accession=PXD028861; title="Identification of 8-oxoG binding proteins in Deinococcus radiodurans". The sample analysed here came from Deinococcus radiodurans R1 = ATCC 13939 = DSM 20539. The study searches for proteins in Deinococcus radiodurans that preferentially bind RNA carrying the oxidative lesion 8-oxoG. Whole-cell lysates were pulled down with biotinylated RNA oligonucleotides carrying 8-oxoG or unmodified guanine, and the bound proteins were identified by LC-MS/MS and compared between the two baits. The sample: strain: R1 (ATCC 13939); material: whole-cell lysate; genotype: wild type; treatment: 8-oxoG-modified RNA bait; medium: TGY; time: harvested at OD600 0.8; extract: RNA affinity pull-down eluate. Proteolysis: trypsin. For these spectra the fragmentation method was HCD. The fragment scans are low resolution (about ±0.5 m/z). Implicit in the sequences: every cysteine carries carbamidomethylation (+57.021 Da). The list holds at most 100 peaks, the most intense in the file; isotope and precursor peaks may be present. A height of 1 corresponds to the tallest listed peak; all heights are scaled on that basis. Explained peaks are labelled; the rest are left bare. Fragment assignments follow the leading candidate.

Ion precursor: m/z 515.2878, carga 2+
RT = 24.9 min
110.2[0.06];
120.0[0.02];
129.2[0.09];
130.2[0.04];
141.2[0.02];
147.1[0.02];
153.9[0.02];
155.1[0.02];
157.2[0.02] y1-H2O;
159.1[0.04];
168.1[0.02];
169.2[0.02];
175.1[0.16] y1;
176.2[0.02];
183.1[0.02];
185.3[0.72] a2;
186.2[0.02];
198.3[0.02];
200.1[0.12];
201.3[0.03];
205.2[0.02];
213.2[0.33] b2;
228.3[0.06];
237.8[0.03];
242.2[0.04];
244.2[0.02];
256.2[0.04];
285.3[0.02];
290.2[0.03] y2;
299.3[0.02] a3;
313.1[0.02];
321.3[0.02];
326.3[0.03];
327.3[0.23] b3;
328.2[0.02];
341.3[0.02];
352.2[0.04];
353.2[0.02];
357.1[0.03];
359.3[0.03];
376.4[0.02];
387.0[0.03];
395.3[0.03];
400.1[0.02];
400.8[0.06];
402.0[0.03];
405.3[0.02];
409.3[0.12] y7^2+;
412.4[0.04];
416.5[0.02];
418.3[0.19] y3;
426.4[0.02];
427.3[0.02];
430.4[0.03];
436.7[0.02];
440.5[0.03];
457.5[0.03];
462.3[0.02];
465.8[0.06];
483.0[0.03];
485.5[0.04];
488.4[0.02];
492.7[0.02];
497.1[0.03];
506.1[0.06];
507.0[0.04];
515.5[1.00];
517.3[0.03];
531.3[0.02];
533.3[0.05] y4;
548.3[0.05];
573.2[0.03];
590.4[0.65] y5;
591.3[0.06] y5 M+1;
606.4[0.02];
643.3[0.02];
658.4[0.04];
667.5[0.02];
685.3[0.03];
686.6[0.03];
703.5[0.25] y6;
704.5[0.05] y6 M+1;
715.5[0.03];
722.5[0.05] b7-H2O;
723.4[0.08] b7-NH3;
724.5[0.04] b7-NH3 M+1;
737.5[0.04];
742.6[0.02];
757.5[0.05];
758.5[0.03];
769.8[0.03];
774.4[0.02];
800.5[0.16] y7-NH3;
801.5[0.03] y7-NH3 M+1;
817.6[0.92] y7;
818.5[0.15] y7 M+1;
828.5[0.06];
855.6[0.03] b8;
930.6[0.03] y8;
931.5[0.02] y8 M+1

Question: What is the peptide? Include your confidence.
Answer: {"VINIGDKDR": "99%"}

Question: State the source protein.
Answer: DNA gyrase subunit A (gyrA, Q9RT53), residues 791 to 799.

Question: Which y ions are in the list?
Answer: y1, y2, y3, y4, y5, y6, y7 and y8.

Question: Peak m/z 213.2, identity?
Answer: What appears at m/z 213.2 is b2, namely the first 2 residues (VI), charge 1+.

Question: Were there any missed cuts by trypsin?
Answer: 1, namely after K7.